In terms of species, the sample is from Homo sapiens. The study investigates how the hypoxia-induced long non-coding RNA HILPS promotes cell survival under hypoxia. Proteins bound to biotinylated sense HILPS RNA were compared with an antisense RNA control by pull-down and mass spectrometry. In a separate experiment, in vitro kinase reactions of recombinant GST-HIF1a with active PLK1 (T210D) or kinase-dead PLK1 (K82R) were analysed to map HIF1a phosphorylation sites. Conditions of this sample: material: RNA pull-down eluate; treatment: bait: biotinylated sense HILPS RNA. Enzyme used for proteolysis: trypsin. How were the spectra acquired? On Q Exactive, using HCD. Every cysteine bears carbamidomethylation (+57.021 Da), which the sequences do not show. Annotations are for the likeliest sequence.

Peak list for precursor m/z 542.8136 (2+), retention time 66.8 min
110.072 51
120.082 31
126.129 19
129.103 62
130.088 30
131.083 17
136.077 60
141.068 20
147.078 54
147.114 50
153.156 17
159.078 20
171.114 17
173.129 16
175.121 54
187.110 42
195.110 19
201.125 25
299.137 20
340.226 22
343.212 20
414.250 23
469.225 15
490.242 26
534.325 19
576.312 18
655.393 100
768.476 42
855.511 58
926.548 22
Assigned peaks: 175.12 -> y1, 343.21 -> y3, 414.25 -> y4, 655.39 -> y6, 768.48 -> y7, 855.51 -> y8, 926.55 -> y9, 159.08 -> b2, 141.07 -> b2-H2O, 299.14 -> b4-H2O, 131.08 -> a2
Rank 1: ASASLLQAPAR (prob. 99%)
Precursor error: +8.3 ppm
Matched intensity: 40%
Backbone bonds with an ion: 7 of 10
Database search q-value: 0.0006
From protein: RNA exonuclease 1 homolog (REXO1, Q8N1G1)
Protein's organism: Homo sapiens
Order not fixed by the main ion series: A1-S2, L6-Q7, P9-A10